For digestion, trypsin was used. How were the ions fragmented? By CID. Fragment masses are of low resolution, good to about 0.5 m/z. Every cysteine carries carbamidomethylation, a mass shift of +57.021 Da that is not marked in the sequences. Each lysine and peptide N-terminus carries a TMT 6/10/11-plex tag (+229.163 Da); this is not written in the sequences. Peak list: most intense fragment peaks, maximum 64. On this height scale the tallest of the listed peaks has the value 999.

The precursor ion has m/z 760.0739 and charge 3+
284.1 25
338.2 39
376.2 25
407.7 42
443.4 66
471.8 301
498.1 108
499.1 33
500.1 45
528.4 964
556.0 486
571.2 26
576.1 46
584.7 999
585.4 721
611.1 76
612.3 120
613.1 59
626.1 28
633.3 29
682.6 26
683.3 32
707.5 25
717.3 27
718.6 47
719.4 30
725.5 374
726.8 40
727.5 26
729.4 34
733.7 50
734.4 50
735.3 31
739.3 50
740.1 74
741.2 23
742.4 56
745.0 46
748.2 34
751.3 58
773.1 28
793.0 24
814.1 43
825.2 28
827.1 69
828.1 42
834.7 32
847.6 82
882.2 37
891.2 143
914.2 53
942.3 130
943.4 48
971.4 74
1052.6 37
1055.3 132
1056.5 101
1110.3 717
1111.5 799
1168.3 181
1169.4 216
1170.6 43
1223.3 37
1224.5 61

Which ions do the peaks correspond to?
{"b10++": 471.8, "y3+": 498.1, "y3+ isotope": 499.1, "b4+": 500.1, "b11++": 528.4, "y9++": 556.0, "b12++": 584.7, "y4+": 611.1, "y10++": 612.3, "b6-H2O+": 626.1, "b13++": 633.3, "b7-H2O+": 739.3, "y5+": 740.1, "y5+ isotope": 741.2, "y6+": 827.1, "y6+ isotope": 828.1, "b18++": 891.2, "y7+": 914.2, "b10+": 942.3, "b10+ isotope": 943.4, "b11+": 1055.3, "b11+ isotope": 1056.5, "y9+": 1110.3, "b12+": 1168.3, "y10+": 1223.3}

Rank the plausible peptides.
AGAAGSLGAGLIPVSSELCYR - secure

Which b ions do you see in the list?
b4, b10, b11, b12, b13 and b18.

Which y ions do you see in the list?
y3, y4, y5, y6, y7, y9 and y10.

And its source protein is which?
Phosphatidylinositol 3,4,5-trisphosphate-dependent Rac exchanger 1 protein (Prex1, Q69ZK0), residues 1545 to 1565.